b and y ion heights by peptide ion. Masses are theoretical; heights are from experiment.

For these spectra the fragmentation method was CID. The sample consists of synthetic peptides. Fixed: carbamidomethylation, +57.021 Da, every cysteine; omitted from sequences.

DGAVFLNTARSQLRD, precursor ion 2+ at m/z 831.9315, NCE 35
244.093:8 <b3>
290.146:3 <y2>
343.161:17 <b4>
403.230:4 <y3>
423.233:2 <y7²⁺>
473.757:6 <y8²⁺>
490.230:11 <b5>
523.275:1 <b10²⁺>
530.778:10 <y9²⁺>
531.289:10 <y4>
587.320:11 <y10²⁺>
603.314:9 <b6>
618.321:26 <y5>
630.820:9 <b12²⁺>
687.362:5 <b13²⁺>
710.389:10 <y12²⁺>
717.357:40 <b7>
745.907:18 <y13²⁺>
765.413:155 <b14²⁺>
774.418:999 <y14²⁺>
774.422:999 <y6>
818.404:12 <b8>
845.459:2 <y7>
889.441:3 <b9>
946.506:6 <y8>
1045.542:20 <b10>
1060.549:5 <y9>
1132.575:6 <b11>
1173.633:5 <y10>
1260.633:9 <b12>
1320.702:3 <y11>
1373.717:7 <b13>
1419.770:1 <y12>

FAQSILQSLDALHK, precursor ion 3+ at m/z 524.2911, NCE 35
199.132:2 <y3²⁺>
219.113:119 <b2>
234.650:4 <y4²⁺>
284.172:8 <y2>
347.171:42 <b3>
348.706:15 <y6²⁺>
392.222:17 <y7²⁺>
397.256:6 <y3>
434.203:10 <b4>
456.251:23 <y8²⁺>
468.293:22 <y4>
512.793:181 <y9²⁺>
547.287:18 <b5>
569.335:52 <y10²⁺>
583.320:55 <y5>
612.851:437 <y11²⁺>
660.372:26 <b6>
676.880:999 <y12²⁺>
696.404:18 <y6>
712.399:225 <y13²⁺>
712.880:225 <b13²⁺>
783.436:49 <y7>
788.430:7 <b7>
875.462:5 <b8>
911.495:11 <y8>
1024.579:6 <y9>
1103.573:1 <b10>
1137.663:1 <y10>
1174.610:3 <b11>
1287.694:1 <b12>

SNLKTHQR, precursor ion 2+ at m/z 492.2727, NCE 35
175.119:200 <y1>
202.082:387 <b2>
271.146:25 <y4²⁺>
303.178:192 <y2>
315.166:165 <b3>
335.193:117 <y5²⁺>
341.188:8 <b6²⁺>
391.735:299 <y6²⁺>
405.217:65 <b7²⁺>
440.236:444 <y3>
443.261:100 <b4>
448.757:144 <y7²⁺>
541.284:999 <y4>
544.309:138 <b5>
669.379:501 <y5>
681.368:108 <b6>
782.463:157 <y6>
809.426:117 <b7>
896.506:12 <y7>

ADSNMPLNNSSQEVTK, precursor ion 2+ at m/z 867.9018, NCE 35
248.160:10 <y2>
274.103:4 <b3>
347.229:18 <y3>
388.146:19 <b4>
476.271:29 <y4>
519.187:191 <b5>
560.286:2 <y10²⁺>
604.330:17 <y5>
608.812:83 <y11²⁺>
616.240:6 <b6>
674.332:55 <y12²⁺>
691.362:50 <y6>
729.324:24 <b7>
731.354:26 <y13²⁺>
774.870:77 <y14²⁺>
778.394:67 <y7>
832.383:13 <y15²⁺>
843.367:27 <b8>
892.437:82 <y8>
957.409:22 <b9>
1006.480:115 <y9>
1044.442:12 <b10>
1119.564:29 <y10>
1131.474:6 <b11>
1216.617:999 <y11>
1259.532:18 <b12>
1347.657:47 <y12>
1388.575:19 <b13>
1487.643:48 <b14>
1548.732:1 <y14>
1588.691:21 <b15>

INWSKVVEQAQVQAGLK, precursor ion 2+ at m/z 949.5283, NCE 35
317.218:50 <y3>
388.255:119 <y4>
414.214:89 <b3>
501.246:109 <b4>
516.314:161 <y5>
536.293:3 <y10²⁺>
578.311:8 <b10²⁺>
585.828:8 <y11²⁺>
615.382:188 <y6>
629.341:97 <b5>
635.362:7 <y12²⁺>
642.341:20 <b11²⁺>
691.875:16 <b12²⁺>
699.409:115 <y13²⁺>
728.409:391 <b6>
742.925:97 <y14²⁺>
743.441:299 <y7>
755.904:22 <b13²⁺>
791.423:33 <b14²⁺>
814.478:368 <y8>
819.934:48 <b15²⁺>
827.477:340 <b7>
835.965:354 <y15²⁺>
876.476:63 <b16²⁺>
892.986:152 <y16²⁺>
942.537:99 <y9>
956.520:85 <b8>
1071.579:740 <y10>
1084.579:114 <b9>
1155.616:125 <b10>
1170.648:999 <y11>
1269.716:692 <y12>
1283.674:95 <b11>
1382.743:151 <b12>
1397.811:145 <y13>
1484.843:91 <y14>
1510.801:89 <b13>
1581.838:68 <b14>
1638.860:22 <b15>
1670.922:10 <y15>
1751.944:29 <b16>
1784.965:1 <y16>

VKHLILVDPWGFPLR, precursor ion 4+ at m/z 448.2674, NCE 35
160.109:5 <b4³⁺>
175.119:12 <y1>
183.118:10 <b3²⁺>
193.132:62 <y3²⁺>
197.804:1 <b5³⁺>
228.171:3 <b2>
266.666:74 <y4²⁺>
288.203:16 <y2>
295.176:71 <y5²⁺>
296.202:17 <b5²⁺>
306.864:2 <b8³⁺>
339.215:9 <b9³⁺>
365.230:2 <b3>
385.256:431 <y3>
388.216:4 <y6²⁺>
401.241:999 <b10³⁺>
420.248:100 <b11³⁺>
436.742:65 <y7²⁺>
478.314:9 <b4>
508.319:89 <b9²⁺>
521.633:12 <y13³⁺>
532.324:77 <y4>
539.317:1 <b14³⁺>
543.790:5 <y9²⁺>
564.331:26 <y14³⁺>
589.346:385 <y5>
591.398:39 <b5>
600.332:10 <y10²⁺>
601.358:215 <b10²⁺>
629.869:662 <b11²⁺>
703.403:83 <b12²⁺>
704.482:28 <b6>
713.416:2 <y12²⁺>
775.425:2 <y6>
781.946:1 <y13²⁺>
803.550:3 <b7>
808.472:1 <b14²⁺>
918.577:1 <b8>